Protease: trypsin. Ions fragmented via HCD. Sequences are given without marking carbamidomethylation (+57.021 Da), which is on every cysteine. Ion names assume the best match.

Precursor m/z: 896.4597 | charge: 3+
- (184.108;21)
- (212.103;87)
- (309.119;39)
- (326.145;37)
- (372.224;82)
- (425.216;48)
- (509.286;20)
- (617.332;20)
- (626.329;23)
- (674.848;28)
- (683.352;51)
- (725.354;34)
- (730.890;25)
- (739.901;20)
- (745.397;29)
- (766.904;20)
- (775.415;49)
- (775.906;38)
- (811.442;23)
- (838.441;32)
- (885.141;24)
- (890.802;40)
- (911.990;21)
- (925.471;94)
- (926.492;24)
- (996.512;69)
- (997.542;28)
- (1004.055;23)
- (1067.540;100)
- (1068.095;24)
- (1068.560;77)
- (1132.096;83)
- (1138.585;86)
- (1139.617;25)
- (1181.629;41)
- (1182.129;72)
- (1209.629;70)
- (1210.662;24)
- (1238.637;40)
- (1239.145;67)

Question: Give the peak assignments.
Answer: 372.224: y(3) +PQK | 509.286: y(4) +H | 725.354: y(6) +SE | 838.441: y(7) +I | 925.471: y(8) +S | 996.512: y(9) +A | 1067.540: y(10) +A | 1138.585: y(11) +A | 1209.629: y(12) +A | 911.990: y(17)^2 | 1132.096: y(21)^2 | 1181.629: y(22)^2 +V | 1238.637: y(23)^2 +N | 212.103: b(2) +NP | 326.145: b(3) +N | 425.216: b(4) +V | 683.352: b(12)^2 | 739.901: b(13)^2 +L | 775.415: b(14)^2 +A | 309.119: b(3)-NH3 | 730.890: b(13)-H2O^2 | 766.904: b(14)-NH3^2 | 184.108: a(2) | 890.802: precursor-NH3^3 | 1182.129: y(22)^2 iso1 | 1239.145: y(23)^2 iso1

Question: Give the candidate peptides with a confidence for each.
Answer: NPNVQQALRQESLAAAASISEHPQK
Match confidence: 90%

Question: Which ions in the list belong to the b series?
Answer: b2, b3, b4, b12, b13 and b14.

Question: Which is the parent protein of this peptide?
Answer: Cytochrome P450 11B1, mitochondrial (CYP11B1, P15538), residues 333 to 357.

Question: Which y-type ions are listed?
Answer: y3, y4, y6, y7, y8, y9, y10, y11, y12, y17, y21, y22 and y23.